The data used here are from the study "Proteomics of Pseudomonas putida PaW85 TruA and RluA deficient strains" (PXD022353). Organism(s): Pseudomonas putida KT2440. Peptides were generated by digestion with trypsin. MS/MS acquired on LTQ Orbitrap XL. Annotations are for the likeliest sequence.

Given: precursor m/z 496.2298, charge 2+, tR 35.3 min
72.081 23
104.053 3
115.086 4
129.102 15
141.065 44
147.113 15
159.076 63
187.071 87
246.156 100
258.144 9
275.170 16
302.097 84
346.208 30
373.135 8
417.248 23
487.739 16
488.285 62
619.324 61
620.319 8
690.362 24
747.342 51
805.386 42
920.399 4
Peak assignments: immonium M 104.053 | y1-H2O 129.102 | y1 147.113 | a2 159.076 | b2 187.071 | y2-NH3 258.144 | y2 275.170 | b3 302.097 | y3 346.208 | b4 373.135 | y4 417.248 | y5 488.285 | y6 619.324 | y7 690.362 | y8 805.386 | y9 920.399
Peptide: ADDAMAAAQK
Estimated probability: 99%
Lower-ranked matches: none found
Chemical formula: C39H66N12O16S; Monoisotopic mass: 990.4440 Da; Mass error: +1.0 ppm; Intensity explained: 69%; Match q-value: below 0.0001; Source protein: Major outer membrane lipoprotein (oprI, Q88KG8); Location: 52-61; Taxon: Pseudomonas putida; Observed mass: 990.445 Da